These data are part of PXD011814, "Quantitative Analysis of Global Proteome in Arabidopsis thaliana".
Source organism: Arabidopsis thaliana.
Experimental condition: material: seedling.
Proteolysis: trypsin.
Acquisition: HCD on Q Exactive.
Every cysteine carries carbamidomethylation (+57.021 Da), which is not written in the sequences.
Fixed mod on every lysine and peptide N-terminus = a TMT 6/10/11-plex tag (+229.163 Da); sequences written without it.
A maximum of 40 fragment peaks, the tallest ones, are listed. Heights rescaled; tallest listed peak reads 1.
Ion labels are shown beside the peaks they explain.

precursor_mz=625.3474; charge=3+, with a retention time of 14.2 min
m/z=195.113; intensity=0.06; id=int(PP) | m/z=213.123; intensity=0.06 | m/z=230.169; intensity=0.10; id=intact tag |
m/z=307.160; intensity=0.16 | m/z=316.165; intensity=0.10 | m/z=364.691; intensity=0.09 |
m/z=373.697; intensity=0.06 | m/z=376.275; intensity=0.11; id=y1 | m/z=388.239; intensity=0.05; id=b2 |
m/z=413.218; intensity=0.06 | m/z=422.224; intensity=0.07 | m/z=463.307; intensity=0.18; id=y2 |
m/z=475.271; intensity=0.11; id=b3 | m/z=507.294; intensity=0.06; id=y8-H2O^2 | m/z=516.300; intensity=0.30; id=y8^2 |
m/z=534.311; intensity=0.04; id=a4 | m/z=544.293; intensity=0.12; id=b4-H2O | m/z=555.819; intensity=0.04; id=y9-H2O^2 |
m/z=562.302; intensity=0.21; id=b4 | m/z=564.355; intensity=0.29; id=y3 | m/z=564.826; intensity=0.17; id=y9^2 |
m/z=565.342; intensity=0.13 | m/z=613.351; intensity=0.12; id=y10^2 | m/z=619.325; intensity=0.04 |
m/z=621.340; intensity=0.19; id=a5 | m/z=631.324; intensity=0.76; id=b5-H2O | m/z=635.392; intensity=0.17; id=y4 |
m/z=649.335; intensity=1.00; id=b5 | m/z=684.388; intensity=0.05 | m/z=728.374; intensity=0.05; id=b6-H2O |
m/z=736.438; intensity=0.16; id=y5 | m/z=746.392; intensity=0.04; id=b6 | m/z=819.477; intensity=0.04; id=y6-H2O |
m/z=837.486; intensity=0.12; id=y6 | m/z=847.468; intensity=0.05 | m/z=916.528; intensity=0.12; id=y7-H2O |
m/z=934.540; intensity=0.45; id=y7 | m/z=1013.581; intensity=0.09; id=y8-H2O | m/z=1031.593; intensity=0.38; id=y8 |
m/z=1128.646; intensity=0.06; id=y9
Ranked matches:
1. SASSSPPPPTTATSK (99%)
Elemental formula: C75[13C]8H138N18[15N]2O28; Precursor mass error: +0.3 ppm; Matched intensity: 86%; Bond coverage: 13 of 14; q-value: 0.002; Protein: Magnesium-protoporphyrin IX monomethyl ester [oxidative] cyclase, chloroplastic (CRD1, Q9M591); Species: Arabidopsis thaliana; Observed mass: 1873.020 Da; Specificity: one end was not made by the enzyme; Order taken from the database: S1-A2